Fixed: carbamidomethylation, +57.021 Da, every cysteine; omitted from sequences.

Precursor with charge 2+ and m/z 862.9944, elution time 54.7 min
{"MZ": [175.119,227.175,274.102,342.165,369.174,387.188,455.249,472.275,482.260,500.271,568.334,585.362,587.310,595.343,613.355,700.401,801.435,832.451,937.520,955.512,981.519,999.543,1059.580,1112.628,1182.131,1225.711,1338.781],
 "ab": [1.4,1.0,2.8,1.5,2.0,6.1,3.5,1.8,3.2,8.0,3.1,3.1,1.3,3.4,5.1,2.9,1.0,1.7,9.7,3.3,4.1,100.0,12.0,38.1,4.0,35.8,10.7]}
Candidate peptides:
1) SGELLLLPTTISLPDR [99%]
Modified residues: none; Formula: C77H133N19O25; Calculated mass: 1723.9720 Da; Intensity explained: 84%; Bond coverage: 11 of 15; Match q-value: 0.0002; From protein: Cyclic nucleotide-binding domain-containing protein (PPAR00522_LOCUS985, A0A7S0YDM1); Neutral mass: 1723.974 Da
Identified fragments:
175.119: y1
227.175: internal-LL
274.102: b3
369.174: b4-H2O
387.188: b4
472.275: a5
482.260: b5-H2O
500.271: b5
585.362: a6
587.310: y5
595.343: b6-H2O
613.355: b6
700.401: y6
801.435: y7
999.543: y9
1112.628: y10
1225.711: b12
1338.781: b13

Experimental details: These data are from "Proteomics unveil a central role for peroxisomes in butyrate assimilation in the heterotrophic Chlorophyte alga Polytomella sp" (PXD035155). The sample material stems from Polytomella sp. SAG 198.80. Conditions of this sample: strain: SAG 198.80; material: cells; medium: HAP medium with acetate (1 gC/L); time: exponential growth phase. The protease used was trypsin. For these measurements the instrument was Q Exactive HF.